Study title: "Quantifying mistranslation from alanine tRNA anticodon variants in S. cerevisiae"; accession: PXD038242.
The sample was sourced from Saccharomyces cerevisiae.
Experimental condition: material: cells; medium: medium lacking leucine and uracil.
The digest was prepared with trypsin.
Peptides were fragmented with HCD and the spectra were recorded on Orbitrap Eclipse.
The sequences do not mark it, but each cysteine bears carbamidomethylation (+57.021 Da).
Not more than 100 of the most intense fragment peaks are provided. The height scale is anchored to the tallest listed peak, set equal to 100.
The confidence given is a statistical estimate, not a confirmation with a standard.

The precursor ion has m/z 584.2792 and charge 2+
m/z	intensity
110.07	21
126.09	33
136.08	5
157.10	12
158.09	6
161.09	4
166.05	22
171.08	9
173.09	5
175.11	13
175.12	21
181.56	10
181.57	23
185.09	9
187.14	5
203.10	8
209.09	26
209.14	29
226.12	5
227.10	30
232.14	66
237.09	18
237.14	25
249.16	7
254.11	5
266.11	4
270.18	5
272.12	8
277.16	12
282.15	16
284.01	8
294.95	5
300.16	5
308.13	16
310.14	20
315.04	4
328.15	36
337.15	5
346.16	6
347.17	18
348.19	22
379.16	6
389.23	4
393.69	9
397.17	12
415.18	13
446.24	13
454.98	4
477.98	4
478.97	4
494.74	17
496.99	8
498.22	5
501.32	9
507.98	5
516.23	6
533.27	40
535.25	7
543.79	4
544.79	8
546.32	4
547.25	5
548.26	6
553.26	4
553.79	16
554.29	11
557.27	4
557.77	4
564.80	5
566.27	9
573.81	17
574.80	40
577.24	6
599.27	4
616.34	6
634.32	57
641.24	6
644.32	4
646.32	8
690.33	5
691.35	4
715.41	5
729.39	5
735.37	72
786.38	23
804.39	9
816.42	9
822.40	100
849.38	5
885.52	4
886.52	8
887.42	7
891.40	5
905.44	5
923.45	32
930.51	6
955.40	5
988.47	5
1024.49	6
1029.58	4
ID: [Acetyl]-TTTSTTSVDGR
Assignment confidence: almost certain
Mods: acetylation on the N-terminus; Chemical formula: C45H78N14O22; Monoisotopic mass: 1166.5415 Da; Precursor mass error: +2.0 ppm; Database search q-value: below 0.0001; Protein's organism: Saccharomyces cerevisiae; Neutral mass: 1166.544 Da
Marked peaks:
158.09,y1-NH3
175.11,int TT-CO
175.12,y1
185.09,int TT-H2O
203.10,int TT
227.10,b2-H2O
232.14,y2
272.12,int VDG
328.15,b3-H2O
346.16,b3
347.17,y3
415.18,b4-H2O
446.24,y4
516.23,b5-H2O
533.27,y5
634.32,y6
735.37,y7
804.39,y8-H2O
822.40,y8
905.44,y9-H2O
923.45,y9
1024.49,y10